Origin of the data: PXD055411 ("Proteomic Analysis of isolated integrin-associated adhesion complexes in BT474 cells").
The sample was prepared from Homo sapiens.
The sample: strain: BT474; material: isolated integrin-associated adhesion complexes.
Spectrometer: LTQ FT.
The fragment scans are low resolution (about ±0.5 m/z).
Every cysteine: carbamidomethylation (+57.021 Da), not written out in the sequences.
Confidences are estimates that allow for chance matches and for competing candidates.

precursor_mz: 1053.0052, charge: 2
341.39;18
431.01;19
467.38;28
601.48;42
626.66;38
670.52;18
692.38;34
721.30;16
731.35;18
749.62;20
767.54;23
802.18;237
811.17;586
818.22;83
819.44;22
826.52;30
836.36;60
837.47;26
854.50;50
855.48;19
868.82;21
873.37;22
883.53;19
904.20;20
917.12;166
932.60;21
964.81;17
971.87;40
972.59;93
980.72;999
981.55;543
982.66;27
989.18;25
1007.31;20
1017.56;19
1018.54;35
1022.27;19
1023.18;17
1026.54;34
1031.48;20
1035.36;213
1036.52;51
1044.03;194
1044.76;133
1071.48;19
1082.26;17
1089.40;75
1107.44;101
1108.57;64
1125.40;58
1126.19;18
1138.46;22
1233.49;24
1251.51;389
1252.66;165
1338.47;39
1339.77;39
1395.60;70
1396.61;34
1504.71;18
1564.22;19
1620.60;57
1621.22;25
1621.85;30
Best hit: GSPGADGP[Oxidation]AGAP[Oxidation]GTPGPQGIAGQR
Certainty: 98%
Competing matches: none
Elemental formula: C86H137N29O33
Error: +1.2 ppm
Intensity explained: 68%
Source protein: Collagen alpha-1(I) chain (COL1A1, P02452)
Residues: 935-958
Organism: Homo sapiens
Order not fixed by the main ion series: G1-P3, A5-D6, G7-A11, G13-T14, P17-Q18, G19-R24
Peak identities:
341.39;18 ?
431.01;19 ?
467.38;28 b6-H2O
601.48;42 y6
626.66;38 ?
670.52;18 ?
692.38;34 ?
721.30;16 ?
731.35;18 ?
749.62;20 ?
767.54;23 ?
802.18;237 y18-H2O 2+
811.17;586 y18 2+
818.22;83 ?
819.44;22 ?
826.52;30 y8
836.36;60 b11-H2O
837.47;26 b11-H2O 13C
854.50;50 b11
855.48;19 b11 13C
868.82;21 ?
873.37;22 ?
883.53;19 y9
904.20;20 y20 2+
917.12;166 ?
932.60;21 y21 2+
964.81;17 ?
971.87;40 ?
972.59;93 ?
980.72;999 y10
981.55;543 y10 13C
982.66;27 ?
989.18;25 ?
1007.31;20 ?
1017.56;19 ?
1018.54;35 ?
1022.27;19 ?
1023.18;17 ?
1026.54;34 ?
1031.48;20 ?
1035.36;213 ?
1036.52;51 ?
1044.03;194 precursor-H2O 2+
1044.76;133 ?
1071.48;19 ?
1082.26;17 ?
1089.40;75 ?
1107.44;101 b14-H2O
1108.57;64 b14-H2O 13C
1125.40;58 b14
1126.19;18 ?
1138.46;22 y12
1233.49;24 ?
1251.51;389 y13
1252.66;165 y13 13C
1338.47;39 ?
1339.77;39 ?
1395.60;70 ?
1396.61;34 ?
1504.71;18 b18
1564.22;19 ?
1620.60;57 ?
1621.22;25 ?
1621.85;30 ?